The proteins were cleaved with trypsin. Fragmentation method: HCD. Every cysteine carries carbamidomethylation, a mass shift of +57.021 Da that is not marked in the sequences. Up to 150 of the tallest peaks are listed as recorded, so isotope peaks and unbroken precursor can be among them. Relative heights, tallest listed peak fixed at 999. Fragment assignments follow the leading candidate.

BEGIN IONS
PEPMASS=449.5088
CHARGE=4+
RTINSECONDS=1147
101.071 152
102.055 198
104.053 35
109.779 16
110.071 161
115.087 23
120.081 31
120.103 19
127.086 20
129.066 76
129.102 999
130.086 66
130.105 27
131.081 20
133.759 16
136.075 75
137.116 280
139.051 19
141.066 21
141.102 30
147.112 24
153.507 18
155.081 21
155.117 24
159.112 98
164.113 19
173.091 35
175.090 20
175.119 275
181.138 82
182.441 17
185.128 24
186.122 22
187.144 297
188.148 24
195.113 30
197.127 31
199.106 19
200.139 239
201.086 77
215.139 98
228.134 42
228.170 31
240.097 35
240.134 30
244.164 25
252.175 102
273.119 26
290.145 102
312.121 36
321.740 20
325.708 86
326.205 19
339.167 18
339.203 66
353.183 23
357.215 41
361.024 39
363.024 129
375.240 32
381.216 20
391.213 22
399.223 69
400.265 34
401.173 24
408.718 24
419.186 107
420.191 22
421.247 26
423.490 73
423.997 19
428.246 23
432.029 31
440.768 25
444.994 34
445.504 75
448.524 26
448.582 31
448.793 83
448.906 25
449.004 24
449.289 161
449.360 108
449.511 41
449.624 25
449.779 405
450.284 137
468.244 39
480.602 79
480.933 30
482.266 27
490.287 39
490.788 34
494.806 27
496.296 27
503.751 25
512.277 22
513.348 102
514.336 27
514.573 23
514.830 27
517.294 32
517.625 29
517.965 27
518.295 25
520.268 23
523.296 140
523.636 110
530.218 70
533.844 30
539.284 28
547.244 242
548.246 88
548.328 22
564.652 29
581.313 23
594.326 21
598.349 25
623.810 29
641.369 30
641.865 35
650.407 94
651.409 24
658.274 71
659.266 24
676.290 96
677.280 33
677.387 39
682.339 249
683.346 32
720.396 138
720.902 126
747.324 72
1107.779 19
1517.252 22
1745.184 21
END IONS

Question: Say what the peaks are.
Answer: 147.112 [y_1 +K], 244.164 [y_2 +P], 400.265 [y_3 +R], 513.348 [y_4 +I], 650.407 [y_5 +H], 325.708 [y_5++], 375.240 [y_6++ +V], 490.287 [y_8++ +TE], 641.369 [y_11++ +SSK], 720.396 [y_13++ +SA], 480.602 [y_13+++], 523.296 [y_14+++ +K], 228.134 [b_2 +NL], 129.102 [y_1-H2O], 130.086 [y_1-NH3], 339.203 [b_3-NH3], 200.139 [a_2], 449.511 [prec++++], 102.055 [imm. E], 110.071 [imm. H], 130.105 [y_1-H2O 13C], 480.933 [y_13+++ 13C], 490.788 [y_8++ 13C], 641.865 [y_11++ 13C], 651.409 [y_5 13C], 720.902 [y_13++ 13C]

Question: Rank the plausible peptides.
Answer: NLKSASSKTEVHIRPK (99%)

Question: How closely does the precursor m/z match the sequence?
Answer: theoretical_mz=449.5101; error=-2.8 ppm.

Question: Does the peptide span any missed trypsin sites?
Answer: 2 altogether: after K3 and K8.

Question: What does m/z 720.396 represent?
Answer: The annotation at m/z 720.396 is y_13++, which stands for the last 13 residues (SASSKTEVHIRPK), charge 2+.

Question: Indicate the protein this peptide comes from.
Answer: Cytosol aminopeptidase (LAP3, P28838), residues 222 to 237.